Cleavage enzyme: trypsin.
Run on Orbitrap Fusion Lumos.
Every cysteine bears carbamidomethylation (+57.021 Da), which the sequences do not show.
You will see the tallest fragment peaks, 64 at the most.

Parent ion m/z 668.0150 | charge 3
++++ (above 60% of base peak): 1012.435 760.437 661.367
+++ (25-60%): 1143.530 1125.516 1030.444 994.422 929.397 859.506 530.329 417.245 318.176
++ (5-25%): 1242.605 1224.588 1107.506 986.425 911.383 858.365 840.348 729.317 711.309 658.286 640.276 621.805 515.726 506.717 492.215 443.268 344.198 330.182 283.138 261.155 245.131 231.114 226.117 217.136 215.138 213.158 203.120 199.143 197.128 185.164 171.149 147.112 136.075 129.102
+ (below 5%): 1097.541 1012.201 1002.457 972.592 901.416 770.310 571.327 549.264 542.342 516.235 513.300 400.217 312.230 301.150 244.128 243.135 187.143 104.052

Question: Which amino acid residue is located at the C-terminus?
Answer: Lysine (K).

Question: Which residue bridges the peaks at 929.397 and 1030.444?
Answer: The peaks are 101.047 apart, matching threonine (T) with residue mass 101.048.

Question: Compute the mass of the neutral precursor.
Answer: 2001.023 Da, which is the difference m/z − 1.00728 multiplied by 3.

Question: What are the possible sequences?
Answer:
1. ELYDHAEATIVVMLVGNK [99%]

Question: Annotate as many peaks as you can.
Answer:
y1 147.112
y2 261.155
y3 318.176
y4 417.245
y5 530.329
y6 661.367
y7 760.437
y8 859.506
y9 972.592
b2 243.135
b5 658.286
b6 729.317
b7 858.365
b8 929.397
b9 1030.444
b9++ 515.726
b10 1143.530
b11 1242.605
b11++ 621.805
y1-H2O 129.102
y2-NH3 244.128
y3-NH3 301.150
y4-NH3 400.217
y5-NH3 513.300
b5-H2O 640.276
b6-H2O 711.309
b7-H2O 840.348
b8-H2O 911.383
b9-H2O 1012.435
b9-H2O++ 506.717
b10-H2O 1125.516
b11-H2O 1224.588
a2 215.138
a9 1002.457
int. VV-CO 171.149
int. IV-CO 185.164
int. VV 199.143
int. VM-CO 203.120
int. IV 213.158
int. ML-CO 217.136
int. VM 231.114
int. ML 245.131
int. IVV 312.230
int. VVM 330.182
int. VML 344.198
int. IVVM 443.268
Imm-M 104.052
Imm-Y 136.075

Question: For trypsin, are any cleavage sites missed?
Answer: The peptide contains none.